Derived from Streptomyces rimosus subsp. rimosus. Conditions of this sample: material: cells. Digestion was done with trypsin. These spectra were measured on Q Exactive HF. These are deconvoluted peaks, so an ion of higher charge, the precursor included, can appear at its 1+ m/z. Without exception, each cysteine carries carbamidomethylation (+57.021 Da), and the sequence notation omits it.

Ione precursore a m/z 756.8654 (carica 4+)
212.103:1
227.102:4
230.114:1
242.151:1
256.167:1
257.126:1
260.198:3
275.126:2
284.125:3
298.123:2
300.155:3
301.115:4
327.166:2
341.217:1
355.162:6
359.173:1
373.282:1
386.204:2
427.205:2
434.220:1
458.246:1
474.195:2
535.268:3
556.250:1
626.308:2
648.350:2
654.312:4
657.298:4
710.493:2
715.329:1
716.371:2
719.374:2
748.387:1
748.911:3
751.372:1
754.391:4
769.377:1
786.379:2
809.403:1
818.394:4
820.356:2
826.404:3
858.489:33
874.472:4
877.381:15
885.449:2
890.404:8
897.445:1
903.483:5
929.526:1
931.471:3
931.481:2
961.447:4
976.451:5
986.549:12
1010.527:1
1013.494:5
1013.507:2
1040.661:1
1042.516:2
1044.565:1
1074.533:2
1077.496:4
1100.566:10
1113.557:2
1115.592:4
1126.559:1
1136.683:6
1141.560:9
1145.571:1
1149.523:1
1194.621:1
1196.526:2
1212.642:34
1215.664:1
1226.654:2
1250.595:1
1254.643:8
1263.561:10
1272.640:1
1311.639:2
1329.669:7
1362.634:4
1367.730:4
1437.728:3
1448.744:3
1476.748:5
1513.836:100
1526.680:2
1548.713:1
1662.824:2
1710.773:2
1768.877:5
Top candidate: GATLSHHNILNNGFWVGETVGYTEHDR - 99%
Modified residues: none; Calculated monoisotopic mass: 3023.4274 Da; Bonds covered: 16 of 26; Protein: Long-chain-fatty-acid--CoA ligase (fadD, A0ABY3YXM3); Position in protein: 219-245; Protein's organism: Streptomyces rimosus; Measured neutral mass: 3023.432 Da; Residues whose order the peaks leave open: G1-T3, L4-N8, G17-E18, H25-R27
Assignments: 212.103: b3-H2O; 230.114: b3; 341.217: int NIL; 427.205: y3; 556.250: y4; 657.298: y5; 818.394: b8; 820.356: y6; 877.381: y7; 903.483: a9; 931.471: b9; 976.451: y8; 1044.565: b10; 1074.533: b20^2; 1077.496: y9; 1254.643: b12-H2O; 1263.561: y11; 1272.640: b12; 1329.669: b13; 1362.634: y12; 1448.744: a14; 1476.748: b14; 1548.713: y13; 1662.824: b15